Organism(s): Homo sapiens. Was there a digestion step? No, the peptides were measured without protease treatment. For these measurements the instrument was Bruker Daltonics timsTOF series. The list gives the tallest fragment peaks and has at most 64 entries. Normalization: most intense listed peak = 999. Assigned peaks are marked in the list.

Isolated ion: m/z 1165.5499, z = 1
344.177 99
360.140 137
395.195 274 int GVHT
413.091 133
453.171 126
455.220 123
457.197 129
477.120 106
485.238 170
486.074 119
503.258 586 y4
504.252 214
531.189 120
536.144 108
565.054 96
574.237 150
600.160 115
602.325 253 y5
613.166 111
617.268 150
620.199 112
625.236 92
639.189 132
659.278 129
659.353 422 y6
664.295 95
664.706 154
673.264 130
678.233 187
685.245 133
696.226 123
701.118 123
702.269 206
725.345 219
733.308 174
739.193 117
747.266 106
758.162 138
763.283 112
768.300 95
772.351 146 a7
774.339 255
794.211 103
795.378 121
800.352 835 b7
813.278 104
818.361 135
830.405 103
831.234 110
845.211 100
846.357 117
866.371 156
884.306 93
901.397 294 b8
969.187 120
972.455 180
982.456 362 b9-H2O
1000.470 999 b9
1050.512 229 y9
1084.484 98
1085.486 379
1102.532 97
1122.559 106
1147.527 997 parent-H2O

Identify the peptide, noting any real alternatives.
DYLDGVHTVF, firm

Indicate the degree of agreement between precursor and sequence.
The theoretical value, m/z 1165.5524, yields a relative error of -2.2 ppm.

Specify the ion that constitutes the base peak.
m/z 1000.470: b9, the first 9 residues (DYLDGVHTV), charge 1+.

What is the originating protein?
Peptidyl-prolyl cis-trans isomerase-like 4 (PPIL4, Q8WUA2), residues 117 to 126.

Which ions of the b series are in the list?
b7, b8 and b9.